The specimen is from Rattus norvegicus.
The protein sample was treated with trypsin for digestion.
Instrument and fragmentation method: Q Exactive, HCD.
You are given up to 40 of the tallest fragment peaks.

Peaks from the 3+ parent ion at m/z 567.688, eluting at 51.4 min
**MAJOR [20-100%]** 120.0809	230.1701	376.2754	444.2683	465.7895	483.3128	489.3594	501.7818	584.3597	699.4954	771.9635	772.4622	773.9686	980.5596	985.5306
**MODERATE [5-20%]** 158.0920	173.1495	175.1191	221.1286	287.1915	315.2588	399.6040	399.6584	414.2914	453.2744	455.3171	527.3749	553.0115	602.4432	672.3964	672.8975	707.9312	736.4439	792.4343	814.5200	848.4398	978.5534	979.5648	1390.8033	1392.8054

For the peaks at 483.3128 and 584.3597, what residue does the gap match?
With a residue mass of 101.0477, threonine (T) matches the gap of 101.0469.

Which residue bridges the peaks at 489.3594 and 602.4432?
They sit 113.0838 apart, and that matches leucine or isoleucine (L/I) (residue mass 113.0841).

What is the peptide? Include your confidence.
[TMT6plex]-GPVTFRDPLLK[TMT6plex]
Probability correct: 99%

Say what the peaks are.
immonium F	120.0809
tag ion	230.1701
b1	287.1915
y1	376.2754
b6²⁺	444.2683
a3	455.3171
b3	483.3128
y2	489.3594
b7²⁺	501.7818
b4	584.3597
y3	602.4432
y4	699.4954
y10²⁺	707.9312
y5	814.5200
b7-NH3	985.5306

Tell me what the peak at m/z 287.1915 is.
Ion: b1. m/z: 287.1915. Corresponds to the first residue (G), charge 1+.